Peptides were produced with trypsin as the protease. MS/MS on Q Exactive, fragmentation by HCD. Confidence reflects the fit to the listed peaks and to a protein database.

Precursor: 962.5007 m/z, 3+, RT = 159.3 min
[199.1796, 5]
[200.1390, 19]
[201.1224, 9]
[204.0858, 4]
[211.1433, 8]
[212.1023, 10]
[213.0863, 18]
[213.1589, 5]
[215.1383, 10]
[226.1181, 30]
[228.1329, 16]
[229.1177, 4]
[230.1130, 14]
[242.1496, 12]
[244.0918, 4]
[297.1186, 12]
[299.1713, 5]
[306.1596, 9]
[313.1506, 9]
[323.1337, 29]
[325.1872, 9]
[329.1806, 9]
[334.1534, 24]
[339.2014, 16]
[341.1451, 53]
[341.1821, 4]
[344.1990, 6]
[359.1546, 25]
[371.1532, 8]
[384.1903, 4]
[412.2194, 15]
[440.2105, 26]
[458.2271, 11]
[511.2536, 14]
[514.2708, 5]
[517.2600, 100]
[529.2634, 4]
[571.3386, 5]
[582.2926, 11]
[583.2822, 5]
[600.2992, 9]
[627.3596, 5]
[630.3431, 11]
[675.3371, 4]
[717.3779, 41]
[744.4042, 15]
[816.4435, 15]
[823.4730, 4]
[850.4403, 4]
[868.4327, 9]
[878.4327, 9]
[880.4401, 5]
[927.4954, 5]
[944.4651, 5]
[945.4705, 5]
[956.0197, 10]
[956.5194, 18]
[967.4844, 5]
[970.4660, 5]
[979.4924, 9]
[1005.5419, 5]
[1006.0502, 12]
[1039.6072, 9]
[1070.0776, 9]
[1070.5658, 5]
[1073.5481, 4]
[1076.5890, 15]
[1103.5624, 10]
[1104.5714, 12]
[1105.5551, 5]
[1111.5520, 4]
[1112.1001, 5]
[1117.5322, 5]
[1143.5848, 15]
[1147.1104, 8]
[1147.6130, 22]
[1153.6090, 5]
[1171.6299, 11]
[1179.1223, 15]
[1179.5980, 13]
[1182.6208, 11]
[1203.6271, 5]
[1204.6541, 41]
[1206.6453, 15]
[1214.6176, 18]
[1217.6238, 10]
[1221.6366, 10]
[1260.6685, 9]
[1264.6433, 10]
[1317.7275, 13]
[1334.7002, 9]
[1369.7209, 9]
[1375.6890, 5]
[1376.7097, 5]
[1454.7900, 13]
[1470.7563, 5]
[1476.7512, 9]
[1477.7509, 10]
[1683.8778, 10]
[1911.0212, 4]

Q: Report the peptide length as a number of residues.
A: Number of residues: 28.

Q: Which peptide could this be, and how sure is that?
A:
1) ETQVAAM(+15.99)EVGGITQHIGAFLVSLPSGEK (very likely)

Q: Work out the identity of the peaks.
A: 200.1390 is int. QV-CO | 201.1224 is int. SL | 211.1433 is int. LP | 212.1023 is int. TQ-H2O | 213.0863 is b2-H2O | 213.1589 is int. LV | 215.1383 is int. IT | 228.1329 is int. QV | 229.1177 is int. EV | 230.1130 is int. TQ | 242.1496 is int. VAA | 299.1713 is int. QVA | 329.1806 is int. TQV | 341.1451 is b3-H2O | 359.1546 is b3 | 371.1532 is int. PSGE | 440.2105 is b4-H2O | 458.2271 is b4 | 511.2536 is b5-H2O | 517.2600 is y5 | 529.2634 is b5 | 582.2926 is b6-H2O | 583.2822 is b6-NH3 | 600.2992 is b6 | 630.3431 is y6 | 717.3779 is y7 | 816.4435 is y8 | 927.4954 is y18²⁺ | 956.0197 is y19²⁺ | 956.5194 is y19²⁺ 13C | 970.4660 is b19-NH3²⁺ | 1005.5419 is y20²⁺ | 1006.0502 is y20²⁺ 13C | 1070.0776 is y21²⁺ | 1076.5890 is y10 | 1143.5848 is y22²⁺ | 1147.1104 is y23-CH4SO²⁺ | 1147.6130 is y11 | 1179.1223 is y23²⁺ | 1182.6208 is y24-CH4SO²⁺ | 1204.6541 is y12 | 1214.6176 is y24²⁺ | 1317.7275 is y13 | 1369.7209 is y27-H2O²⁺ | 1454.7900 is y14 | 1683.8778 is y16 | 1911.0212 is y19

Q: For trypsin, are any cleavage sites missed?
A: No.